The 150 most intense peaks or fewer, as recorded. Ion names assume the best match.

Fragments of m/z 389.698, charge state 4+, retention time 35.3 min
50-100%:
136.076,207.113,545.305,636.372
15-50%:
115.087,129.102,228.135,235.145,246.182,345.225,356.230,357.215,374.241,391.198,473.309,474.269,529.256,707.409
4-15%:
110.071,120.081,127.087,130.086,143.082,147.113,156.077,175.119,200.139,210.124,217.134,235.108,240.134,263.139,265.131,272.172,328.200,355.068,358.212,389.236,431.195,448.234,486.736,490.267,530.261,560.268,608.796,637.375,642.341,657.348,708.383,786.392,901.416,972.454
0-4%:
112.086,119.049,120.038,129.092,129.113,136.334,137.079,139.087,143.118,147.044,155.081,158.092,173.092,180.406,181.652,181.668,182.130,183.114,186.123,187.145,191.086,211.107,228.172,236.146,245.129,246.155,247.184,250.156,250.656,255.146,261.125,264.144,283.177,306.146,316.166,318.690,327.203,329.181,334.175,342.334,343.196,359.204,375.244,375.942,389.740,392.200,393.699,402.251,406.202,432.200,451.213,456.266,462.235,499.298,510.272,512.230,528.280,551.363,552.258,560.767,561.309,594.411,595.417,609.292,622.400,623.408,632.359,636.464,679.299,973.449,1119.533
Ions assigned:
- 112.086: immonium R-17
- 120.081: immonium F
- 127.087: a2
- 129.113: immonium R
- 155.081: b2
- 158.092: y1-17
- 175.119: y1
- 210.124: b5-18^2
- 255.146: y2-17
- 265.131: y4^2
- 272.172: y2
- 329.181: y5^2
- 393.699: y6^2
- 406.202: y10^3
- 451.213: y7^2
- 486.736: y8^2
- 512.230: y4-17
- 529.256: y4
- 530.261: y4 isotope
- 560.268: y9^2
- 560.767: y9^2 isotope
- 608.796: y10^2
- 609.292: y10^2 isotope
- 657.348: y5
- 786.392: y6
- 901.416: y7
- 972.454: y8
- 973.449: y8 isotope
- 1119.533: y9
Suggested sequence: GPGKPFADEKPC[Carbamidomethyl]PR
ID confidence: good
Lower-ranked matches: none
Mods: carbamidomethylation on C12
Formula: C68H106N20O20S
Calculated monoisotopic mass: 1554.7613 Da
Bonds covered: 10 of 13
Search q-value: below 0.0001
Organism: Mycobacterium tuberculosis
Observed mass: 1554.763 Da
Order taken from the database: G1-P2, G3-K4, P11-C12
Probable co-eluting peptide: AAYVQVK, 2+, precursor 389.73. Ions: b2 143.082, y1 147.113, y2 246.182, b3 306.146, y3 374.241, y4 473.309, y5 636.372, y6 707.409

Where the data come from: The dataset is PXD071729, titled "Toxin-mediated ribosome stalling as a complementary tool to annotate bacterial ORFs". Sample: Mycobacterium tuberculosis H37Rv. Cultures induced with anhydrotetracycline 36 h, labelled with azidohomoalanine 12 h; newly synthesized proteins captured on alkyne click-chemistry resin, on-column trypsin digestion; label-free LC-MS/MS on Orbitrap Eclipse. The peptides come from proteins digested with trypsin. Instrument: Orbitrap Eclipse.